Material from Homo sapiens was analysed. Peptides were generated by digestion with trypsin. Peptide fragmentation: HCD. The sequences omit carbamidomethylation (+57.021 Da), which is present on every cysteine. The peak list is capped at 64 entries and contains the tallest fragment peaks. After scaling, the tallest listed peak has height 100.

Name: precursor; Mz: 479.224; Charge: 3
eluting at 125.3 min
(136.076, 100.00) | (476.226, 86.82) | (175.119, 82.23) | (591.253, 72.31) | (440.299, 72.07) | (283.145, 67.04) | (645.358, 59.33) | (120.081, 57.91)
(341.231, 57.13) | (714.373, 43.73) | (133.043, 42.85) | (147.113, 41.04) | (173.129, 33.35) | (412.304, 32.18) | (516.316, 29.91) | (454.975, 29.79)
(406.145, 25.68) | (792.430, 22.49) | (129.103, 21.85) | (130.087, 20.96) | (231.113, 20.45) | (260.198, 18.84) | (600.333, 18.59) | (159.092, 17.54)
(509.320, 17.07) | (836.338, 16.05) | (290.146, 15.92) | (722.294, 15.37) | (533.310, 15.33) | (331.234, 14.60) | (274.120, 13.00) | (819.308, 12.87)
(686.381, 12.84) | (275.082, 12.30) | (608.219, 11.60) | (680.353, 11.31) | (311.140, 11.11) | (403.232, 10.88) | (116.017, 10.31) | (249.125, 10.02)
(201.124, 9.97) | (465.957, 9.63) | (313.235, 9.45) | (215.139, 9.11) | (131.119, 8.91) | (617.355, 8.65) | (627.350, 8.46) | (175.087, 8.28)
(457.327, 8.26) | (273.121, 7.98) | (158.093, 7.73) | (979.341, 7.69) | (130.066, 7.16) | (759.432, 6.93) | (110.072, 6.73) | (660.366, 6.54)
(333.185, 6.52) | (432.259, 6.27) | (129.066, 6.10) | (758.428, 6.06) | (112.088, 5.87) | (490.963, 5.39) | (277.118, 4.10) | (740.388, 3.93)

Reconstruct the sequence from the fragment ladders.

The 3+ precursor ion, m/z 479.224, has neutral mass 1434.650 Da.

y series, C-terminal end first, starting from the mass of water plus a proton (19.018):
y1 175.119: +156.101 = R
y2 290.146: +115.027 = D
y3 476.226: +186.080 = W
y4 591.253: +115.027 = D
y5 722.294: +131.041 = M
y6 836.338: +114.044 = N
Subtract the last y ion from the whole peptide (MH+): 599.32 = an open gap

Starting from a proton (1.007), the b series reads from the N-terminus:
b(n) 341.231: +340.224 = an open gap
b(n) 440.299: +99.068 = V
b(n) 600.333: +160.034 = C(+57.02)
b(n) 714.373: +114.040 = N

Together the steps give [gap 340.224]VCNMDWDR, with each open stretch written as its mass.

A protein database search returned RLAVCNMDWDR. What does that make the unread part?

340.224 Da is RLA, whose residues add up to 340.222.
The peptide's calculated mass is 1434.650 Da.

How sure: 99%
Annotation: 476.23 -> y3 | 175.12 -> y1 | 591.25 -> y4 | 440.30 -> b4 | 341.23 -> b3 | 714.37 -> b6 | 133.04 -> immonium C(cam) | 412.30 -> a4 | 600.33 -> b5 | 159.09 -> immonium W | 836.34 -> y6 | 290.15 -> y2 | 722.29 -> y5 | 819.31 -> y6-NH3 | 686.38 -> a6 | 313.24 -> a3 | 273.12 -> y2-NH3 | 158.09 -> y1-NH3 | 979.34 -> y7-NH3 | 112.09 -> immonium R-NH3